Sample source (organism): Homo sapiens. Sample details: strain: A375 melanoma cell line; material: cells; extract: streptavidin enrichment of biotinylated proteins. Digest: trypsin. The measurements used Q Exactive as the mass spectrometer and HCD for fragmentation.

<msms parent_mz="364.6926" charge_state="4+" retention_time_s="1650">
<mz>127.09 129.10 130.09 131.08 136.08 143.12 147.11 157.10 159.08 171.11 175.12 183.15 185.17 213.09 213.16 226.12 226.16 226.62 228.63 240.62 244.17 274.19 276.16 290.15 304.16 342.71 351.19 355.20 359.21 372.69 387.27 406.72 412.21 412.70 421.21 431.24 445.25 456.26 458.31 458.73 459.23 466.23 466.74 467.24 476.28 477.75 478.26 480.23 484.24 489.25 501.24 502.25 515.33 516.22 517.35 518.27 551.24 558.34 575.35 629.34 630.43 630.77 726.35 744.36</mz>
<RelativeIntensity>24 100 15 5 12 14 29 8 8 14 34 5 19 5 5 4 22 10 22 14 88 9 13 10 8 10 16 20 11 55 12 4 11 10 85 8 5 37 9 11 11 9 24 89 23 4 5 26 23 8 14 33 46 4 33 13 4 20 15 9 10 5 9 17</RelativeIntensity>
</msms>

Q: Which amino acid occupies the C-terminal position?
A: K = lysine.

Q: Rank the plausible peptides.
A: RSEQKDPLEEPK
P(correct): 99%

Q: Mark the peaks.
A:
| m/z | ion |
|---|---|
| 129.10 | y1-H2O |
| 130.09 | y1-NH3 |
| 147.11 | y1 |
| 226.16 | y2-H2O |
| 244.17 | y2 |
| 355.20 | y3-H2O |
| 372.69 | b6++ |
| 412.21 | b7-H2O++ |
| 412.70 | b7-NH3++ |
| 421.21 | b7++ |
| 477.75 | b8++ |
| 478.26 | y8++ |
| 484.24 | y4-H2O |
| 501.24 | b4 |
| 502.25 | y4 |
| 629.34 | b5 |
| 726.35 | b6-H2O |
| 744.36 | b6 |

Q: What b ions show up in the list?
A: b4, b5, b6, b7 and b8.

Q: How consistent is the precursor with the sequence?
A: m/z calculated: 364.6914. Resulting error: +3.3 ppm.

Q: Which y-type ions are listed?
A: y1, y2, y4 and y8.

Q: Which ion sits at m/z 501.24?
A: Peak m/z 501.24 -> b4: the first 4 residues (RSEQ), charge 1+.